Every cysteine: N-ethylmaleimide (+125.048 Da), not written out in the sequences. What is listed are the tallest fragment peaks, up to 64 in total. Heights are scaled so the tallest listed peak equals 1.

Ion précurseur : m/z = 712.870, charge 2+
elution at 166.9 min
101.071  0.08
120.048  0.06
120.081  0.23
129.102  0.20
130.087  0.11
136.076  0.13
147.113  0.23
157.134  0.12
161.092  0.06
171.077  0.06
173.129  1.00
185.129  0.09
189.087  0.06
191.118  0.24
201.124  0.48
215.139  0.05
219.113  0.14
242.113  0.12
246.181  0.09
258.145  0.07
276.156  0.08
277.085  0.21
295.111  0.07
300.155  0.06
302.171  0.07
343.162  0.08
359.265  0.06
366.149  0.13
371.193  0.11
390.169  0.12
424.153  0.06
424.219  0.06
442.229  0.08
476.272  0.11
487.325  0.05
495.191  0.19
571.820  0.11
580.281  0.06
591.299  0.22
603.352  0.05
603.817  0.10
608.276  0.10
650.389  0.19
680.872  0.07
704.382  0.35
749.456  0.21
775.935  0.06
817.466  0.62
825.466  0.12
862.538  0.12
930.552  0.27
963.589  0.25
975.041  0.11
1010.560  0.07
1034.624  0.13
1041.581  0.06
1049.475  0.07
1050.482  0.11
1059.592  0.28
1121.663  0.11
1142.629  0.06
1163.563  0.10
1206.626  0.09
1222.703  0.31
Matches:
  AFM[Oxidation]EILIDTVEK [confident, 99%]
Elemental formula: C64H105N13O21S | Monoisotopic mass: 1423.7269 Da | From protein: Protein purity of essence (poe, Q9VLT5) | Neutral mass: 1423.725 Da
Ions assigned:
mz,ion
817.47,y7
704.38,y6
1059.59,y9
930.55,y8
191.12,a2
120.08,imm. F
147.11,y1
591.30,y5
129.10,y1-H2O
495.19,b4
219.11,b2
366.15,b3
390.17,int M[Oxidation]EI
571.82,y10-CH4SO^2+
130.09,y1-NH3
476.27,y4
603.82,y10^2+
608.28,b5
1206.63,y10
276.16,y2
680.87,precursor-CH4SO^2+
258.15,y2-H2O
580.28,a5
1142.63,y10-CH4SO
1041.58,y9-H2O
424.15,int FM[Oxidation]E
Probably mixed in: TVTSATIVYQLVK, 2+, precursor 711.91. Ions: b2 201.12, y2 246.18, b3 302.17, y3 359.27, y4 487.33, y5 650.39, y6 749.46, y7 862.54, y8 963.59, y9 1034.62, y10 1121.66, y11 1222.70

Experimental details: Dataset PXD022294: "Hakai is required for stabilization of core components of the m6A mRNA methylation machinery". Sample source (organism): Drosophila melanogaster. Conditions of this sample: strain: S2R+; material: cells; genotype: control knockdown (lacZ dsRNA). Cleaved with trypsin. How were the spectra acquired? On Q Exactive Plus, using HCD.